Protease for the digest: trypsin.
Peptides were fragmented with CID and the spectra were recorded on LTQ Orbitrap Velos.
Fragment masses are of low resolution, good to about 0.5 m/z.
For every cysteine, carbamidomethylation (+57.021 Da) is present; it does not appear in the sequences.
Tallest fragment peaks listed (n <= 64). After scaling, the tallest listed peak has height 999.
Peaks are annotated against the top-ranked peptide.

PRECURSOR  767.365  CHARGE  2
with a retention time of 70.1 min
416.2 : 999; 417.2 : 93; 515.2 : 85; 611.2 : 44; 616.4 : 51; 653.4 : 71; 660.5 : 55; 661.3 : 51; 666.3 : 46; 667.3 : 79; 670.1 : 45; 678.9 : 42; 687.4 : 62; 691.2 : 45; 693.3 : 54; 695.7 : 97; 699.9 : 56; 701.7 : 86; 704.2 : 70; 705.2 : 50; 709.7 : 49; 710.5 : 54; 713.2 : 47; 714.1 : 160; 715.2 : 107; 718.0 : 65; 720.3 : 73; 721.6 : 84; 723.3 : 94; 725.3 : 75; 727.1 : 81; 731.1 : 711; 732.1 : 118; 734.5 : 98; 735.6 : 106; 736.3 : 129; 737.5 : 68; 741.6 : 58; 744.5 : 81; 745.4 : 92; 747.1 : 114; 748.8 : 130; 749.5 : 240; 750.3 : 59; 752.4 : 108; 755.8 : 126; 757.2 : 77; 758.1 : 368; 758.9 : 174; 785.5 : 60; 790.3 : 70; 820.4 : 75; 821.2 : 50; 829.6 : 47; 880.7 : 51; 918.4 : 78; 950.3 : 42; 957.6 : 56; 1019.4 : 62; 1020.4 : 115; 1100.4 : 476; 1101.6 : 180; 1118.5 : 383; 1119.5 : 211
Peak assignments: y4 (416.2), y5 (515.2), y6 (616.4), y7 (687.4), y8 (744.5), y10 (1020.4), b7 (790.3), b9 (918.4), b10 (1019.4), b11 (1118.5), b11-H2O (1100.4), precursor-H2O²⁺ (758.1), y4 13C (417.2), b11-H2O 13C (1101.6), b11 13C (1119.5)
Leading candidate: DVADIM(ox)EGATVPGSR
Confidence: confident, 99%
Modifications: oxidation on M6
Monoisotopic mass: 1532.7141 Da
Intensity explained: 42%
Backbone bonds with an ion: 6 of 14
Precursor neutral mass: 1532.715 Da
Stretches of unproven order: D1-I5, M6-E7, P12-R15